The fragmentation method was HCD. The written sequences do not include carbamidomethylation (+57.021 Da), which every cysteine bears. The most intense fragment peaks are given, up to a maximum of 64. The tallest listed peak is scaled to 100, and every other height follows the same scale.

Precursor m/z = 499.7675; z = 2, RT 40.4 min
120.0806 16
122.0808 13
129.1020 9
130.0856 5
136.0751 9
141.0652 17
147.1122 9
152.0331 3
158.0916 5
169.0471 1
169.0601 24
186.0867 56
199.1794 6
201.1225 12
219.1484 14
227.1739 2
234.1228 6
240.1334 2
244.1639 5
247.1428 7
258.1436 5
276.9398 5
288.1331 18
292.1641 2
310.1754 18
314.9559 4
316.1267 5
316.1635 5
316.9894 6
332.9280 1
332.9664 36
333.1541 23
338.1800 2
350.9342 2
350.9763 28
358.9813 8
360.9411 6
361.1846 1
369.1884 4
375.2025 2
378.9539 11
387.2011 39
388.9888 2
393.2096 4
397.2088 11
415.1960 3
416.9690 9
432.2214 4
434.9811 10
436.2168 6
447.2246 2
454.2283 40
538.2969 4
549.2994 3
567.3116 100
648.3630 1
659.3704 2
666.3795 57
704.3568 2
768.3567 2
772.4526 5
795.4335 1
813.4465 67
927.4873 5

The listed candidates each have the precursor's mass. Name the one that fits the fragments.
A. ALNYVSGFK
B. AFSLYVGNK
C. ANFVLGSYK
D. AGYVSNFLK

Choice C (ANFVLGSYK). How many b and y ions does each candidate match? 2 for A, 2 for B, 11 for C and 2 for D.

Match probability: 99%
Peak labels:
* 147.1122 = y1
* 310.1754 = y2
* 397.2088 = y3
* 454.2283 = y4
* 567.3116 = y5
* 666.3795 = y6
* 813.4465 = y7
* 927.4873 = y8
* 186.0867 = b2
* 333.1541 = b3
* 432.2214 = b4
* 129.1020 = y1-H2O
* 130.0856 = y1-NH3
* 292.1641 = y2-H2O
* 436.2168 = y4-H2O
* 549.2994 = y5-H2O
* 648.3630 = y6-H2O
* 795.4335 = y7-H2O
* 169.0601 = b2-NH3
* 316.1267 = b3-NH3
* 415.1960 = b4-NH3
* 158.0916 = a2
* 219.1484 = internal FV-CO
* 240.1334 = internal LGS-H2O
* 247.1428 = internal FV
* 258.1436 = internal LGS
* 361.1846 = internal NFV
* 120.0806 = Imm-F
* 136.0751 = Imm-Y